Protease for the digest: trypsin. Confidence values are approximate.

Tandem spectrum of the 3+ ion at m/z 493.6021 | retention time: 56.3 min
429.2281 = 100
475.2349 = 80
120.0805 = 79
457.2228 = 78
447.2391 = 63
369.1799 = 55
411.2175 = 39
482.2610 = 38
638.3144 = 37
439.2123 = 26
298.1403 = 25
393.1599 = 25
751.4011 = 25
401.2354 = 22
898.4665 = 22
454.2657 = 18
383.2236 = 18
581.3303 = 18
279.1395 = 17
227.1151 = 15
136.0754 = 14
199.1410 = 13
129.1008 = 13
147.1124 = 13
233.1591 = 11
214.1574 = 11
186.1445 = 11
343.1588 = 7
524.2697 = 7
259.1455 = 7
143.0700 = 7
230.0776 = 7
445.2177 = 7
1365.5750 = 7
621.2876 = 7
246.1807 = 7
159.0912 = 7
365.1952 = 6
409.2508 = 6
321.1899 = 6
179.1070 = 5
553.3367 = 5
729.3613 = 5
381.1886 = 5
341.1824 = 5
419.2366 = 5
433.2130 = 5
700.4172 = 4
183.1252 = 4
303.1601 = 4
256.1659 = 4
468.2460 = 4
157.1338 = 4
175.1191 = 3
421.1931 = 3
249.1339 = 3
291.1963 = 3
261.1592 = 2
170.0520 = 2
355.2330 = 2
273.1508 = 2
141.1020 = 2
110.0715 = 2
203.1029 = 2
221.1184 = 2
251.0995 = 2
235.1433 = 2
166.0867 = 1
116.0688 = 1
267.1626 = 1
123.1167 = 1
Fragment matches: {"120.0805": "immonium F", "369.1799": "b4", "482.2610": "b5", "638.3144": "y5", "298.1403": "b3", "751.4011": "y6", "898.4665": "y7", "454.2657": "a5", "581.3303": "b6", "136.0754": "immonium Y", "129.1008": "y1-H2O", "147.1124": "y1", "343.1588": "int(IND)", "524.2697": "y4", "621.2876": "y5-NH3", "246.1807": "y2", "409.2508": "y3", "553.3367": "a6", "341.1824": "a4", "256.1659": "int(AAI)", "355.2330": "int(AAIV)"}
Call: PEAAIVFINDYVK 99%
Modifications: none
Chemical formula: C70H107N15O20
Monoisotopic mass: 1477.7817 Da
Precursor error: +1.9 ppm
Share of listed intensity explained: 38%
Bonds covered: 10 of 12
Precursor neutral mass: 1477.784 Da
Termini: one end was not made by the enzyme
Order taken from the database: P1-A3